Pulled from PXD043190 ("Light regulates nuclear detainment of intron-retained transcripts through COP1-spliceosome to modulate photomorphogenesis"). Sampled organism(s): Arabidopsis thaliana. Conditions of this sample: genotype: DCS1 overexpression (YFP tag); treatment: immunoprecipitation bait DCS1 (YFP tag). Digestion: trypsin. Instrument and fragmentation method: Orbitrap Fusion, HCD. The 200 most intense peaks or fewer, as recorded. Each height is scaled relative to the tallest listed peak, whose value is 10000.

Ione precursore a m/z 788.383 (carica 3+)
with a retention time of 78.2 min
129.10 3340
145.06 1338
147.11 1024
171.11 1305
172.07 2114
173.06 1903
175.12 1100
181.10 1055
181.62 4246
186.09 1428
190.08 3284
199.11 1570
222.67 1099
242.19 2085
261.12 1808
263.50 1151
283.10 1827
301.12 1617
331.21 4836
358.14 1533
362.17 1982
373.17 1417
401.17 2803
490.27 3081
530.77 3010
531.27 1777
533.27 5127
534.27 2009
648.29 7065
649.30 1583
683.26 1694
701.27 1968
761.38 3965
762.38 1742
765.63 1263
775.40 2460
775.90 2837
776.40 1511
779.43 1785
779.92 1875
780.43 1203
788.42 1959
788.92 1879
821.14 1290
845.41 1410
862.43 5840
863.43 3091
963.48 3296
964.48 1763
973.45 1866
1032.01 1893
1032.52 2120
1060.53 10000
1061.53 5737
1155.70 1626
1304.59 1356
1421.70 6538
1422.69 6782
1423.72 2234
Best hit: DGQGEDVIKPYTPTTLDSDVGR
Estimated confidence: 99%
Modified residues: none; Chemical formula: C100H159N27O39; Theoretical neutral mass: 2362.1288 Da; Precursor neutral mass: 2362.127 Da
Annotation:
145.06 a2
171.11 internal TP-28
173.06 b2
175.12 y1
181.10 internal TP-18
186.09 internal GQ
199.11 internal TP
242.19 internal IK
261.12 internal PY
283.10 b3-18
301.12 b3
331.21 y3
358.14 b4
362.17 internal PYT
401.17 internal GEDV
490.27 internal KPYT
530.77 y10^2
531.27 y10^2 isotope
533.27 y5
534.27 y5 isotope
648.29 y6
649.30 y6 isotope
683.26 b7-18
701.27 b7
761.38 y7
762.38 y7 isotope
775.40 y14^2
775.90 y14^2 isotope
776.40 y14^2 2nd isotope
862.43 y8
863.43 y8 isotope
963.48 y9
964.48 y9 isotope
1032.01 y19^2
1032.52 y19^2 isotope
1060.53 y10
1061.53 y10 isotope
1421.70 y13
1422.69 y13 isotope